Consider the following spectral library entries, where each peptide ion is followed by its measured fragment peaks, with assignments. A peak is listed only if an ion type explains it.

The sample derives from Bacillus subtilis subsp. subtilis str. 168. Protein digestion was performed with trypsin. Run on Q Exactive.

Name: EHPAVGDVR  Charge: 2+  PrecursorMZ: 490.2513
110.0716[16] H immonium; 141.1025[6] int(PA-CO); 169.0972[13] int(PA); 175.1193[16] y1; 239.1151[10] a2; 249.0986[59] b2-H2O; 267.1092[65] b2; 268.1671[2] int(PAV); 274.1878[80] y2; 440.2141[8] int(PAVGD)
446.2345[3] y4; 545.3047[9] y5; 616.3421[7] y6; 713.3950[100] y7
Estimated confidence: high, 99%

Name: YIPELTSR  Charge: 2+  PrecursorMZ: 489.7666
136.0759[93] Y immonium; 158.0925[3] y1-NH3; 175.1192[23] y1; 199.1081[17] int(PE-CO); 227.1026[20] int(PE); 249.1599[69] a2; 262.1516[2] y2; 277.1552[5] b2; 340.1874[2] int(IPE); 363.1992[6] y3
476.2833[34] y4; 587.3189[3] y5-H2O; 605.3237[26] y5; 702.3783[100] y6
Estimated confidence: high, 99%